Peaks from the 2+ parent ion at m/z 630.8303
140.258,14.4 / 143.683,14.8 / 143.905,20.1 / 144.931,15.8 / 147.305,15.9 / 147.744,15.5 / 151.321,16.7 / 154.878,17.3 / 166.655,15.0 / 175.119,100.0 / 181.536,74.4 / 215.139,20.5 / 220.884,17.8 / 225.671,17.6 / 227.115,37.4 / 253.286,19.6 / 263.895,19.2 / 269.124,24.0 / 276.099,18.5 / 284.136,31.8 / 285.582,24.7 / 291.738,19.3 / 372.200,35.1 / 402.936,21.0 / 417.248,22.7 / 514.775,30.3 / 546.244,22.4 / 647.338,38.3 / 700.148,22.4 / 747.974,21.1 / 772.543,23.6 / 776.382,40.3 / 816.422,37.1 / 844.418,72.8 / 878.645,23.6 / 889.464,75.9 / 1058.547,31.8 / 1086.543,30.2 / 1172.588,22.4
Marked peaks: 175.119 y1 +R; 417.248 y3 +IE; 647.338 y5 +TE; 776.382 y6 +E; 889.464 y7 +L; 372.200 b4; 844.418 b8; 1086.543 b10 +IE; 514.775 y8-NH3^2+; 1172.588 y10-NH3; 816.422 a8; 1058.547 a10
First choice: AGSRLETEIER (prob. 99%)
Modified residues: none; Chemical formula: C51H89N17O20; Calculated monoisotopic mass: 1259.6470 Da; Error: -0.7 ppm; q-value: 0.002; Protein: Tetratricopeptide repeat protein 7B (Ttc7b, E9Q6P5); Residues: 6-16; Stretches of unproven order: A1-R4, T7-E8, I9-E10

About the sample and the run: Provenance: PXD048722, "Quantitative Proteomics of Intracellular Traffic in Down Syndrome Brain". Taxonomy: Mus musculus. Sample details: strain: Ts65Dn x B6C3F1 offspring; material: cerebral cortex synaptic fraction; extract: Triton-insoluble synaptic fraction. Proteins were digested with trypsin. Spectra from Orbitrap Fusion.